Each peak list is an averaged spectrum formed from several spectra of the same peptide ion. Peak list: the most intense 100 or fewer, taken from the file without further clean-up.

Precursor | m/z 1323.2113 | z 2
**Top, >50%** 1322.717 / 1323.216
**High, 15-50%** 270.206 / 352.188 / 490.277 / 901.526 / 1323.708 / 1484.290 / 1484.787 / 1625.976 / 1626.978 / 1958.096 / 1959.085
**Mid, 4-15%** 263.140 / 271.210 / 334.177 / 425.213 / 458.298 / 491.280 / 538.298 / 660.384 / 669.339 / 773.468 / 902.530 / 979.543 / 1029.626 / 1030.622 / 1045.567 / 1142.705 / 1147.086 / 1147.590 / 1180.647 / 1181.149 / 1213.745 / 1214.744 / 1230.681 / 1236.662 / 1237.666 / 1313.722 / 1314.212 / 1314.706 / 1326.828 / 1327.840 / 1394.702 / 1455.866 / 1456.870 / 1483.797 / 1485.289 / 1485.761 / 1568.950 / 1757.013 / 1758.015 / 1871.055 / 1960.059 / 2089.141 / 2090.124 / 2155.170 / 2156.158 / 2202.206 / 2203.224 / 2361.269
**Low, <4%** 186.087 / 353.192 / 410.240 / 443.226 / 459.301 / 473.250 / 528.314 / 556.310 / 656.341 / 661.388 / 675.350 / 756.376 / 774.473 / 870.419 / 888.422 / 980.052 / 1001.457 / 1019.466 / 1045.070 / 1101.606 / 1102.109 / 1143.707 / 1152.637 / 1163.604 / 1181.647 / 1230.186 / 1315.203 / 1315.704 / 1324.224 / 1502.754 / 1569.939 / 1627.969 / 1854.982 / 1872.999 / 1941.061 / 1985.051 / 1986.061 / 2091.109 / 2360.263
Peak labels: 186.09: b3 | 425.21: b6-18 | 443.23: b6 | 473.25: y4-17 | 490.28: y4 | 491.28: y4 isotope | 528.31: a7 | 538.30: b7-18 | 556.31: b7 | 660.38: y6 | 661.39: y6 isotope | 669.34: b8-18 | 756.38: b9-18 | 773.47: y7 | 774.47: y7 isotope | 901.53: y8 | 902.53: y8 isotope | 1029.63: y9 | 1030.62: y9 isotope | 1142.71: y10 | 1143.71: y10 isotope | 1152.64: y21^2+ | 1181.15: y22^2+ | 1181.65: y22^2+ isotope | 1213.75: y11 | 1214.74: y11 isotope | 1230.68: y23^2+ | 1314.21: parent-18^2+ | 1314.71: parent-18^2+ isotope | 1315.20: parent-18^2+ 2nd isotope | 1315.70: parent-18^2+ 3rd isotope | 1323.22: parent^2+ | 1323.71: parent^2+ isotope | 1324.22: parent^2+ 2nd isotope | 1326.83: y12 | 1327.84: y12 isotope | 1455.87: y13 | 1456.87: y13 isotope | 1568.95: y14 | 1569.94: y14 isotope | 1625.98: y15 | 1626.98: y15 isotope | 1627.97: y15 2nd isotope | 1757.01: y16 | 1758.02: y16 isotope | 1941.06: y18-18
Call: GGAVGTLMSN[Deamidated]MGLELALKQLGIPFAR
Assignment confidence: 0.99
PTMs: deamidation on N10
Theoretical neutral mass: 2644.4081 Da
Intensity explained: 53%
Bond coverage: 17 of 25
Organism: Escherichia coli
Order taken from the database: G1-A3, M8-N10, G21-I22, P23-R26

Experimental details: The biological source of the sample is Escherichia coli. These are HCD spectra.